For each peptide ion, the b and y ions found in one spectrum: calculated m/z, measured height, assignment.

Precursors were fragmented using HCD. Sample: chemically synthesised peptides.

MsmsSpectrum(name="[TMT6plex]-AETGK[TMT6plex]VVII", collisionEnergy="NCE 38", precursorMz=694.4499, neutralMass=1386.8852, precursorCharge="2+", msms=[(245.186,20,"y2"),(301.207,110,"b1"),(430.250,140,"b2"),(473.292,230,"b5 2+"),(522.826,590,"b6 2+"),(531.298,40,"b3"),(572.361,1000,"b7 2+"),(588.319,20,"b4"),(628.903,460,"b8 2+"),(800.581,10,"y5"),(857.602,30,"y6"),(945.577,10,"b5"),(958.650,40,"y7"),(1044.645,10,"b6"),(1087.692,40,"y8")])

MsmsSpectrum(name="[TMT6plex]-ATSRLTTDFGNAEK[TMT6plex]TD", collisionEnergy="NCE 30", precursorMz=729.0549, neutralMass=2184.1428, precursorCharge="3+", msms=[(235.092,40,"y2"),(379.740,20,"b5 2+"),(430.264,60,"b6 2+"),(453.740,10,"y6 2+"),(480.787,80,"b7 2+"),(538.301,1000,"b8 2+"),(555.785,20,"y8 2+"),(592.350,200,"y3"),(611.835,230,"b9 2+"),(640.346,220,"b10 2+"),(697.367,380,"b11 2+"),(721.393,250,"y4"),(732.886,180,"b12 2+"),(758.472,30,"b5"),(792.430,200,"y5"),(797.407,100,"b13 2+"),(859.520,30,"b6"),(906.473,80,"y6"),(960.568,20,"b7"),(963.494,200,"y7"),(976.036,20,"b14 2+"),(1075.594,110,"b8"),(1110.563,130,"y8"),(1222.663,20,"b9"),(1225.590,30,"y9"),(1279.684,30,"b10")])

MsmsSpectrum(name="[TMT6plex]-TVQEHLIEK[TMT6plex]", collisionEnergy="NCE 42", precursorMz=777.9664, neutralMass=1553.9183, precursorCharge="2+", msms=[(331.218,1000,"b1"),(376.276,930,"y1"),(412.727,180,"b5 2+"),(430.286,830,"b2"),(505.318,580,"y2"),(558.345,510,"b3"),(618.402,520,"y3"),(687.387,930,"b4"),(731.486,440,"y4"),(824.446,850,"b5"),(868.545,280,"y5"),(937.530,350,"b6"),(997.588,80,"y6"),(1050.615,160,"b7")])